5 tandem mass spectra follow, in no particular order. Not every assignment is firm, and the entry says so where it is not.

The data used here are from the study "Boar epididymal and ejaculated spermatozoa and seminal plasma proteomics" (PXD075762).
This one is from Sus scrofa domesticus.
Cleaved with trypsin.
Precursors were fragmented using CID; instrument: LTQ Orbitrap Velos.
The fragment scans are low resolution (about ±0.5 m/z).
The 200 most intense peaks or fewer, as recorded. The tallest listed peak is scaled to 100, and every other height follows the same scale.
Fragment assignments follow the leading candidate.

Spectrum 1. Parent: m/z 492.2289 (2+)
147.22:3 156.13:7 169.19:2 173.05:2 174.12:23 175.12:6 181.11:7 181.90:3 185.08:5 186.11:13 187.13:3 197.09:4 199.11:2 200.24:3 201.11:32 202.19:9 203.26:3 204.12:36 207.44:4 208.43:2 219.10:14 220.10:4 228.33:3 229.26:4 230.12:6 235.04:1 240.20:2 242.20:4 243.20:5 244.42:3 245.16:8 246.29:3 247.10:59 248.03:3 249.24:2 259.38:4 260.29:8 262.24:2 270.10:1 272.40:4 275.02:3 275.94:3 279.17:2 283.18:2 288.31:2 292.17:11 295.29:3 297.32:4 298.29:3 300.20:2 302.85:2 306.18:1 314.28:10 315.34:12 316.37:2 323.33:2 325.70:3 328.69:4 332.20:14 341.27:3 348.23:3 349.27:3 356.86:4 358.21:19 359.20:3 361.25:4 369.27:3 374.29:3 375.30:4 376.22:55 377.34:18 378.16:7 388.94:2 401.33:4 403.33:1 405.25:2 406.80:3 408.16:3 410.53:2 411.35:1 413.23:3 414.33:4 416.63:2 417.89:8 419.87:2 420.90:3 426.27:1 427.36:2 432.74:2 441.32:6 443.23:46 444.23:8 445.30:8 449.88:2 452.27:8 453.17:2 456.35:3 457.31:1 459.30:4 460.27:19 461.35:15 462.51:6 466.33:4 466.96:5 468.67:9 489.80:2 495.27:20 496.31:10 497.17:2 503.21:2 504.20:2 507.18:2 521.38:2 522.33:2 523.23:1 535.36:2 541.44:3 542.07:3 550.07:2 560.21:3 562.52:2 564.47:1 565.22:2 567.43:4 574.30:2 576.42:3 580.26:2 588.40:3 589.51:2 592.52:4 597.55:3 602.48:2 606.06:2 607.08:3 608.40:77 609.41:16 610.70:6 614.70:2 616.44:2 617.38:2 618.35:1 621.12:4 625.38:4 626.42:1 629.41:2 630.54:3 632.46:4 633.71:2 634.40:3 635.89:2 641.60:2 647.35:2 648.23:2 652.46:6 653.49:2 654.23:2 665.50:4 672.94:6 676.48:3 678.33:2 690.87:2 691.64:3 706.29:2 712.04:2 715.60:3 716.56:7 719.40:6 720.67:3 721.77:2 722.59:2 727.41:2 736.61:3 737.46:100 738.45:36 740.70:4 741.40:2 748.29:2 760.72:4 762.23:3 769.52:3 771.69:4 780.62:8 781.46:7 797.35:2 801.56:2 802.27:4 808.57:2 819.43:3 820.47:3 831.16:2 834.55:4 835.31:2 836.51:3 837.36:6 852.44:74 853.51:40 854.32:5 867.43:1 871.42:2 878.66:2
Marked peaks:
147.22 → y1
204.12 → y2
332.20 → y3
495.27 → y4
608.40 → y5
737.46 → y6
852.44 → y7
247.10 → b2
376.22 → b3
837.36 → b7
186.11 → y2-H2O
314.28 → y3-H2O
417.89 → y7-H2O(2+)
358.21 → b3-H2O
219.10 → a2
377.34 → b3 isotope
609.41 → y5 isotope
738.45 → y6 isotope
853.51 → y7 isotope
Peptide matches:
1) MDQ(deam)LYQGK | 0.99
Modified residues: deamidation on Q3 | Mass error: +0.3 ppm | Matched intensity: 46% | Observed mass: 982.443 Da

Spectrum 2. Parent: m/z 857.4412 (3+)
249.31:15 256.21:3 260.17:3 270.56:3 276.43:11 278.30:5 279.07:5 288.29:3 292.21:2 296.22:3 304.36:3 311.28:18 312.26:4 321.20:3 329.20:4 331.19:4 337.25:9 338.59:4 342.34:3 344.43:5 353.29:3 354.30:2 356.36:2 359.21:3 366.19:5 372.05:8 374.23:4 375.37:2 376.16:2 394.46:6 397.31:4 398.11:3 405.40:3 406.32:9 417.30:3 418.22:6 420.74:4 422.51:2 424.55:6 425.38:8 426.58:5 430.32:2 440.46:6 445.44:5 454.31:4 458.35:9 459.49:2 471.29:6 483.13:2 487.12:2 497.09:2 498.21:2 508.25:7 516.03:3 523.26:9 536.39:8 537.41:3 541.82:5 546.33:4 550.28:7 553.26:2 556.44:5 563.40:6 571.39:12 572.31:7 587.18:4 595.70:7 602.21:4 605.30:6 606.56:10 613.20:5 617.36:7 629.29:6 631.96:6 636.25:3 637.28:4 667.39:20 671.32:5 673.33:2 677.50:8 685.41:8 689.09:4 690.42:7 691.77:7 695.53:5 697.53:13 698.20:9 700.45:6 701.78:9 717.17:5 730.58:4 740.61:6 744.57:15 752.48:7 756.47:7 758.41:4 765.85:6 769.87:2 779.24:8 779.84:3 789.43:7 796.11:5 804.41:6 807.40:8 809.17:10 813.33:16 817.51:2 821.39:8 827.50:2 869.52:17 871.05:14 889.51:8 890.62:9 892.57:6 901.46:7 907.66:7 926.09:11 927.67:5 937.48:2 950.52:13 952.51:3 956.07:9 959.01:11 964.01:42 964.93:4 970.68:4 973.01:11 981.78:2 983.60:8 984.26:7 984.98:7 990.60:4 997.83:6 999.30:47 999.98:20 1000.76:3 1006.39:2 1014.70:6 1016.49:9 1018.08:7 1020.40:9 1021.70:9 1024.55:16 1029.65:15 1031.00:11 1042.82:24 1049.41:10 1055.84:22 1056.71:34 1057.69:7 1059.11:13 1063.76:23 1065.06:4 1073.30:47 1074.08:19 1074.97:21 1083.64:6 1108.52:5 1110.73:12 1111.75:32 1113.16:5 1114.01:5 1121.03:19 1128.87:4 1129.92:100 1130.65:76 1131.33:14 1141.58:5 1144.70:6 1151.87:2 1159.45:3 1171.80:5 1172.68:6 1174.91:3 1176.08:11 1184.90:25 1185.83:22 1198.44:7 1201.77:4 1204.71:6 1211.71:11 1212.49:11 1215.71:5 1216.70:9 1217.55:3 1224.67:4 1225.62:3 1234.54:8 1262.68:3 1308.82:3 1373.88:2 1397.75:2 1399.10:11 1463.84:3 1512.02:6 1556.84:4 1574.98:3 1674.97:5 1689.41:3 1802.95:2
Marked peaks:
311.28 → y2
523.26 → y4
950.52 → y16(2+)
999.30 → y17(2+)
1055.84 → y18(2+)
1184.90 → y21(2+)
288.29 → b3
458.35 → b5
756.47 → b8
869.52 → b9
1397.75 → b14
973.01 → b18(2+)
1073.30 → b20(2+)
1129.92 → b21(2+)
964.01 → b18-H2O(2+)
260.17 → a3
459.49 → b5 isotope
Peptide matches:
1) VTSGLNPSIQKASNYRNNTVLYE as its M+2 isotope | 0.85
2) VTSGLNPSIQKASNYRNN(deam)TVLYE as its M+1 isotope | 0.05
3) VTSGLNPSIQKASNYRN(deam)NTVLYE as its M+1 isotope | 0.05
Modified residues: none | Matched intensity: 22% | Observed mass: 2569.302 Da (M+2 peak)

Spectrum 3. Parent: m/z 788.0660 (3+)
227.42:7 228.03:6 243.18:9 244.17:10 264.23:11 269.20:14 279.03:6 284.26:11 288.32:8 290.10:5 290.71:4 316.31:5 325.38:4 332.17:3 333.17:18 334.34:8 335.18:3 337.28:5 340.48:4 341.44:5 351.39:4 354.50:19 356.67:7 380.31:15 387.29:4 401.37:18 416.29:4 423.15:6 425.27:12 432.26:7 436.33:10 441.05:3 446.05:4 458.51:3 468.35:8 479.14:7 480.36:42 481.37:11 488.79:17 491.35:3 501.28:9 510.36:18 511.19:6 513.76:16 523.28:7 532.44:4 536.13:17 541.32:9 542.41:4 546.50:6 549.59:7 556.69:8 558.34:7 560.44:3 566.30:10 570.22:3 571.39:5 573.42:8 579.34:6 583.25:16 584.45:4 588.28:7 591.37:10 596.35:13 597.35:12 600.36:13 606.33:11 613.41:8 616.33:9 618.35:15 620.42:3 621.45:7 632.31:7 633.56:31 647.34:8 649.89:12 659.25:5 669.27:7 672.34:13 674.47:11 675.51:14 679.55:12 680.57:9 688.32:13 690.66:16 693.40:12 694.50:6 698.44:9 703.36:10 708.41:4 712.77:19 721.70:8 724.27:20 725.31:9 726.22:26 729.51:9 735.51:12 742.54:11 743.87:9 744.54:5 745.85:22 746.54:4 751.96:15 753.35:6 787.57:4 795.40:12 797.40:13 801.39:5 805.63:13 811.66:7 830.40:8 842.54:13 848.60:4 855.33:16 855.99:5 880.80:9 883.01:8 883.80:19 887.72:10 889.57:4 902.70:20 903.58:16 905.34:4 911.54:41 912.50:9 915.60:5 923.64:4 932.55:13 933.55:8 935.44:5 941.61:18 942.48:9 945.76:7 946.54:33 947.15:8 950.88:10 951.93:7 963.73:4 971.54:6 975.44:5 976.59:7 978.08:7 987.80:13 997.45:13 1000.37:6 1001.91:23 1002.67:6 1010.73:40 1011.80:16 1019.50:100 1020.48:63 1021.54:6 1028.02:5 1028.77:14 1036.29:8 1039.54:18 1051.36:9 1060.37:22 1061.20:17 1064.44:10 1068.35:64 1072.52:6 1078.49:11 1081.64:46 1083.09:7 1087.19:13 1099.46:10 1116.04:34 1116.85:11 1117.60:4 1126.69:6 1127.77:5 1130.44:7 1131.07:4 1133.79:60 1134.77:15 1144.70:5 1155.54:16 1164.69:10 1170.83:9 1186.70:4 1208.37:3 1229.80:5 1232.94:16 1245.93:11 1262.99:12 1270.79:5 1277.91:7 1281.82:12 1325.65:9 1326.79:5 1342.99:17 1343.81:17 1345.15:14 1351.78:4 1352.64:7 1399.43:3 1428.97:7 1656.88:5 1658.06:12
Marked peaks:
333.17 → y3
480.36 → y4
579.34 → y5
1019.50 → y9
1133.79 → y10
1351.78 → y12
726.22 → y13(2+)
946.54 → y17(2+)
1039.54 → y19(2+)
1068.35 → y20(2+)
284.26 → b3
911.54 → b9
1010.73 → b10
1081.64 → b11
941.61 → b18(2+)
523.28 → b6-H2O
541.32 → b6 or b11(2+)
481.37 → y4 isotope
912.50 → b9 isotope
1011.80 → b10 isotope
1020.48 → y9 isotope
1134.77 → y10 isotope
Peptide matches:
1) LIGDAAKNQVAM(ox)NPQNTVFDAK as its M+1 isotope | 0.70
2) LIGDAAKNQVAM(ox)N(deam)PQNTVFDAK | 0.15
Observed mass: 2361.176 Da (M+1 peak)

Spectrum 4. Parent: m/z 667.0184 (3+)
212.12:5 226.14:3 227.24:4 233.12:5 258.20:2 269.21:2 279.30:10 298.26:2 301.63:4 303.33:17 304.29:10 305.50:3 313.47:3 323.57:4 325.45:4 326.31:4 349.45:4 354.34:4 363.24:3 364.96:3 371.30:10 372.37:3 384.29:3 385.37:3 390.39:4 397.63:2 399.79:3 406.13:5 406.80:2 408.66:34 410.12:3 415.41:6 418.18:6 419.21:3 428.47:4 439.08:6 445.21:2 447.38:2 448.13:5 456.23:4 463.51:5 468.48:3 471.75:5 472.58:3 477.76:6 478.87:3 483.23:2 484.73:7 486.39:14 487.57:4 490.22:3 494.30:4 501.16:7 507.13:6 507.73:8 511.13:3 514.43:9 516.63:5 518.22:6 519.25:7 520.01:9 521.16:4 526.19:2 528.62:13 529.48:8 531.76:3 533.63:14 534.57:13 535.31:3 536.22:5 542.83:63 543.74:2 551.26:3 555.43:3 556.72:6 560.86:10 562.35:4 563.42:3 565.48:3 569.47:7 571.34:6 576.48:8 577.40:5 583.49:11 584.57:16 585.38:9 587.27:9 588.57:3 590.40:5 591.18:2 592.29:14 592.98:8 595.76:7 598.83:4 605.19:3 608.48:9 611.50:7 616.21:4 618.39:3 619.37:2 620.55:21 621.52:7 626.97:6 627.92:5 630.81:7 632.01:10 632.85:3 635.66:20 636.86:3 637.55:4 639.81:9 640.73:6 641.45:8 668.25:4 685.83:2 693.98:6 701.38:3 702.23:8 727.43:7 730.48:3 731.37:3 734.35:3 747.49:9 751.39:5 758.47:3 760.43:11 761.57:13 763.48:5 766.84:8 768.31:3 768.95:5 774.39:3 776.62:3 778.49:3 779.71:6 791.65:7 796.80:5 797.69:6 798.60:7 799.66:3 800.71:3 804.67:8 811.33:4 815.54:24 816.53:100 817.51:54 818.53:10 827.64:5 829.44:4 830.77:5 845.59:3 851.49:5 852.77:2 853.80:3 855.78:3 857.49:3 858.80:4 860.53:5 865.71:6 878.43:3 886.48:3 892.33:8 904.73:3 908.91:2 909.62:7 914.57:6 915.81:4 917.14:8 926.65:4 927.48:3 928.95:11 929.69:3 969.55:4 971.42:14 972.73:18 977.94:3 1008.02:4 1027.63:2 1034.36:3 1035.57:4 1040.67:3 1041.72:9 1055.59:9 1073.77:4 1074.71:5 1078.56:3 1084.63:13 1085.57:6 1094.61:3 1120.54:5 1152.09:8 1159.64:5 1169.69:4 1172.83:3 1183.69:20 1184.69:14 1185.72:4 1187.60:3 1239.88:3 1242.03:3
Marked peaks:
303.33 → y2
816.53 → y7
1239.88 → y11
620.55 → y11(2+)
928.95 → y17(2+)
760.43 → b8
857.49 → b9
971.42 → b10
486.39 → b10(2+)
1084.63 → b11
542.83 → b11(2+)
1183.69 → b12
592.29 → b12(2+)
583.49 → b12-H2O(2+)
632.01 → b13-H2O(2+)
817.51 → y7 isotope
1085.57 → b11 isotope
1184.69 → b12 isotope
Peptide matches:
1) AASGTKEDPNLVPSITN(deam)KR | 0.75
Observed mass: 1998.033 Da

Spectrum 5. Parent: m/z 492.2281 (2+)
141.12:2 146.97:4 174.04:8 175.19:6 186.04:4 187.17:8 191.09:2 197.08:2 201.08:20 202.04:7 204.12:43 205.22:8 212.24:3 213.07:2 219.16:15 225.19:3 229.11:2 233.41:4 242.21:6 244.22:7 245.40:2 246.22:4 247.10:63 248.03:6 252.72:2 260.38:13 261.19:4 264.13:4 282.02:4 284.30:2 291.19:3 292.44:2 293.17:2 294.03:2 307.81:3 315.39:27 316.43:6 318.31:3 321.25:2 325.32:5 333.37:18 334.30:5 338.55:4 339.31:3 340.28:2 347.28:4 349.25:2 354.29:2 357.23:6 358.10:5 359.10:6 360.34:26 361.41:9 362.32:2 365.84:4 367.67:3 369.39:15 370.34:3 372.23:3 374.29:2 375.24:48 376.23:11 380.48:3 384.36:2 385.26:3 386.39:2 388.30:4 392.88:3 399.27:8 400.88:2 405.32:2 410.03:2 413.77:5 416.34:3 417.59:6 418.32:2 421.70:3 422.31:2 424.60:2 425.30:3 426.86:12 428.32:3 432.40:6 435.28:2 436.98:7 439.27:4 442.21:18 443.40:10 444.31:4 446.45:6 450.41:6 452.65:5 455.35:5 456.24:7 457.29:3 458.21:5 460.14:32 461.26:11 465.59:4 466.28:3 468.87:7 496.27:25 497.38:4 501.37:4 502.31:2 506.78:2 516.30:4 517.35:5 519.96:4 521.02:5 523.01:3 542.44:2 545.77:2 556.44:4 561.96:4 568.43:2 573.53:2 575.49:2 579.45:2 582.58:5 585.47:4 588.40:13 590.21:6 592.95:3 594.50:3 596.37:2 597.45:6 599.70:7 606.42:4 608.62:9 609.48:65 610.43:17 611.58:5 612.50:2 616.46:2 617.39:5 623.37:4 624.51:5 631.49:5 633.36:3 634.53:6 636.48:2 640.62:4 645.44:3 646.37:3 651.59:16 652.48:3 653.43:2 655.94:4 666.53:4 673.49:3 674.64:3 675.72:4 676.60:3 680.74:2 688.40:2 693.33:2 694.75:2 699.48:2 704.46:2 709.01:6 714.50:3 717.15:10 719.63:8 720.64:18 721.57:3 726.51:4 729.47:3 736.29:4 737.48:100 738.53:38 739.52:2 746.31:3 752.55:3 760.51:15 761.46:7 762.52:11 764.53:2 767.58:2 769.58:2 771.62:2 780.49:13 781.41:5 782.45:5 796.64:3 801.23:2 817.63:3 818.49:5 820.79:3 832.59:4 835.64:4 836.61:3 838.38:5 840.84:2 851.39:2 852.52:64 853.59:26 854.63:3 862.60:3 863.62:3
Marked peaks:
204.12 → y2
333.37 → y3
496.27 → y4
609.48 → y5
737.48 → y6
369.39 → y6(2+)
852.52 → y7
426.86 → y7(2+)
247.10 → b2
375.24 → b3
651.59 → b5
780.49 → b6
315.39 → y3-H2O
762.52 → b6-H2O
219.16 → a2
376.23 → b3 isotope
497.38 → y4 isotope
610.43 → y5 isotope
652.48 → b5 isotope
738.53 → y6 isotope
781.41 → b6 isotope
853.59 → y7 isotope
Peptide matches:
1) MDQLYQ(deam)GK | 0.99
Modified residues: deamidation on Q6 | Mass error: -1.4 ppm | Matched intensity: 44% | Observed mass: 982.442 Da